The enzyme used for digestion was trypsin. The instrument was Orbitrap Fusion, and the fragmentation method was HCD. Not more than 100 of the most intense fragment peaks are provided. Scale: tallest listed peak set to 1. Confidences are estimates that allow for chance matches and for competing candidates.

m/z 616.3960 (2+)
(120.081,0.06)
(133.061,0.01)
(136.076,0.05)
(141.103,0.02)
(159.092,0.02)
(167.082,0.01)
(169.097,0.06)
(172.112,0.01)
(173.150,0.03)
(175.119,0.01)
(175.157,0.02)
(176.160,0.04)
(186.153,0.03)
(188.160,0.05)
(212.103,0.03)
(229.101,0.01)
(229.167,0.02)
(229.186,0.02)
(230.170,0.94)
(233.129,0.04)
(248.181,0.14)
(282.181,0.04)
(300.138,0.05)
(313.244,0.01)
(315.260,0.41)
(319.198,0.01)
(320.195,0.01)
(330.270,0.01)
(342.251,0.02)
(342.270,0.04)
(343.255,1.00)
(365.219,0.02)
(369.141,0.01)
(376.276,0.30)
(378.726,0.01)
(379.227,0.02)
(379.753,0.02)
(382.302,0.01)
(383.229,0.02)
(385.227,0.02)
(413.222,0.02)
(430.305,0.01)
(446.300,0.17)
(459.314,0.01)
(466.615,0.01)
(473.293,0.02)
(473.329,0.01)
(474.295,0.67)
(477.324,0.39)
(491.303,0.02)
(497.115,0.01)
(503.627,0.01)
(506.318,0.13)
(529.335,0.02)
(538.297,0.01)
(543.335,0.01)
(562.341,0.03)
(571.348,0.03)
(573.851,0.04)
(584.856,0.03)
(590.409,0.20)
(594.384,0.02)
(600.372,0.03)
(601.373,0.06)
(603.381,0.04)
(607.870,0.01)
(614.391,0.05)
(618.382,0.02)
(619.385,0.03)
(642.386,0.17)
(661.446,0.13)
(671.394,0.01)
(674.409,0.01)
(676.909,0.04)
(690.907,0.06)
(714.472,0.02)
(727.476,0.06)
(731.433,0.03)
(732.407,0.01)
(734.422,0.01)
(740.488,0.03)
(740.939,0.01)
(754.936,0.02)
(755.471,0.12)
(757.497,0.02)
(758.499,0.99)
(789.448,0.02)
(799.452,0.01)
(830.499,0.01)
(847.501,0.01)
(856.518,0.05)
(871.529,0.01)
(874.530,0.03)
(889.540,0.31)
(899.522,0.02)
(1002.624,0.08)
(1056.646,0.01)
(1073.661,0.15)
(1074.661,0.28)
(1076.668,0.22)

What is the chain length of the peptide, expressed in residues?
A total of 7 residues.

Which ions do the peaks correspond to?
376.276 is y1 +K[TMT6plex] | 477.324 is y2 +T | 590.409 is y3 +I | 661.446 is y4 +A | 758.499 is y5 +P | 379.753 is y5^2 | 889.540 is y6 +M | 343.255 is b1 +[TMT6plex]-L | 474.295 is b2 +M | 571.348 is b3 +P | 642.386 is b4 +A | 755.471 is b5 +I | 856.518 is b6 +T | 459.314 is y2-18 | 740.488 is y5-18 | 871.529 is y6-18 | 315.260 is a1 | 446.300 is a2 | 614.391 is a4 | 727.476 is a5 | 141.103 is internal-PA-28 | 169.097 is internal-PA | 229.101 is internal-MP | 282.181 is internal-PAI | 300.138 is internal-MPA | 383.229 is internal-PAIT | 413.222 is internal-MPAI | 230.170 is tag ion

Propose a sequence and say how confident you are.
[TMT6plex]-LMPAITK[TMT6plex]
Confidence: 99%
Could also be: nothing close

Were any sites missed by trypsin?
Count: 0.

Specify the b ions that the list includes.
b1, b2, b3, b4, b5 and b6.